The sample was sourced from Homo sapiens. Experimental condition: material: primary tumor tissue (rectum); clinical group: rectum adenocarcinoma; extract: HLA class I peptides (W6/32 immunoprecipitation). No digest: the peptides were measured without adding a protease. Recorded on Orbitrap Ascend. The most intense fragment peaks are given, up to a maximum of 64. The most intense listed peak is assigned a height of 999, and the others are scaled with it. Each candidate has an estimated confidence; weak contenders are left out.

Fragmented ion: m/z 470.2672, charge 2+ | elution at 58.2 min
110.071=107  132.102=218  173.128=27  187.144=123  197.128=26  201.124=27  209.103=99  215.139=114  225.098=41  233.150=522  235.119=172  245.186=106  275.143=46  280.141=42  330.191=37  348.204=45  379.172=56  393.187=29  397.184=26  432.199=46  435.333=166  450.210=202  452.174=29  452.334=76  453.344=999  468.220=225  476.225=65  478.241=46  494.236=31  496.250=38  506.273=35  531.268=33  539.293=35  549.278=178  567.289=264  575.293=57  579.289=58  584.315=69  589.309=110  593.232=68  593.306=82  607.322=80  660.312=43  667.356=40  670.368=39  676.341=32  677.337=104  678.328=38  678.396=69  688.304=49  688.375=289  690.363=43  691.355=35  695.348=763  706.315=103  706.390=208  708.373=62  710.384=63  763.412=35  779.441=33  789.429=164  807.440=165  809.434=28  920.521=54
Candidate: HAASTVQIL [near certain]
Elemental formula: C41H70N12O13; Calculated monoisotopic mass: 938.5185 Da; Precursor mass error: +1.4 ppm; Intensity explained: 34%; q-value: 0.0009; Source protein: Nucleolar protein 58 (NOP58, Q9Y2X3); Taxon: Homo sapiens; Measured neutral mass: 938.520 Da; Order not fixed by the main ion series: H1-A2, S4-T5
Fragment annotation:
H immonium	110.071
y1	132.102
b2	209.103
y2	245.186
b6-H2O(2+)	275.143
b3	280.141
b5-H2O	450.210
b5	468.220
a6	539.293
b6-H2O	549.278
b6	567.289
a7	667.356
b7-H2O	677.337
b7-NH3	678.328
b7	695.348
Likely also present: LPHSATVTL, charge 2, m/z 469.77; its peaks: y2 233.150, b3 348.204, b5 506.273, b6 607.322, b7 706.390, b8 807.440